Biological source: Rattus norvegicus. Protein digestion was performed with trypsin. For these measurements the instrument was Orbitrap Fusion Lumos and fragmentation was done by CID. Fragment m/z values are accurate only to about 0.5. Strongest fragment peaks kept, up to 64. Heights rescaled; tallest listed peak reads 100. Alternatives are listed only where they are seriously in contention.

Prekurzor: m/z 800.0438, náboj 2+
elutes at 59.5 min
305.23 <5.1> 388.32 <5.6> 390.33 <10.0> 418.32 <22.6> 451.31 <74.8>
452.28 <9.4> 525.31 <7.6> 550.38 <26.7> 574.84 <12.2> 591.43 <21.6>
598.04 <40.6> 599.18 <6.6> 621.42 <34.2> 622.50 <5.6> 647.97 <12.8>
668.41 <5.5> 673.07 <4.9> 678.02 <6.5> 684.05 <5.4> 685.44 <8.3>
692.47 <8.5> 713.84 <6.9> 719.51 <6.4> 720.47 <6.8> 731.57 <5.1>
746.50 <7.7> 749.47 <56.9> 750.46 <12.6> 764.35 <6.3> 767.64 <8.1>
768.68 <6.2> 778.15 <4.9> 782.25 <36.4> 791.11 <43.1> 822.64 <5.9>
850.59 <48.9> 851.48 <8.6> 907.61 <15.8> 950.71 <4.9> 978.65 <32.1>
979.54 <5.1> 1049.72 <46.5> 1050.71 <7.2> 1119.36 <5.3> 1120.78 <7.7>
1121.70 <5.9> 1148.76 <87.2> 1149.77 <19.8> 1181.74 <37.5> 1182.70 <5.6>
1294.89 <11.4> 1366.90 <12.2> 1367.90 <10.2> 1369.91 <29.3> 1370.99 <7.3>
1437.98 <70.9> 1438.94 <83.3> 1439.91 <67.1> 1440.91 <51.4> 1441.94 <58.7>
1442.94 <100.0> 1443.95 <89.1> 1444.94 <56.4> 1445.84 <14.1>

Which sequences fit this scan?
  [TMTpro]-LK[TMTpro]GAAVK[TMTpro], probability 0.99

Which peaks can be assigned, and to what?
390.33 is a1, 418.32 is b1, 451.31 is y1, 452.28 is y1 13C, 525.31 is b5^2+, 550.38 is y2, 574.84 is b6^2+, 591.43 is y6^2+, 621.42 is y3, 622.50 is y3 13C, 692.47 is y4, 749.47 is y5, 750.46 is y5 13C, 791.11 is precursor-H2O^2+, 822.64 is a2, 850.59 is b2, 851.48 is b2 13C, 907.61 is b3, 950.71 is a4, 978.65 is b4, 979.54 is b4 13C, 1049.72 is b5, 1050.71 is b5 13C, 1120.78 is a6, 1148.76 is b6, 1149.77 is b6 13C, 1181.74 is y6, 1182.70 is y6 13C

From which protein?
Calcium/calmodulin-dependent protein kinase type II subunit alpha (Camk2a, P11275), residues 147 to 153.

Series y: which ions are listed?
y1, y2, y3, y4, y5 and y6.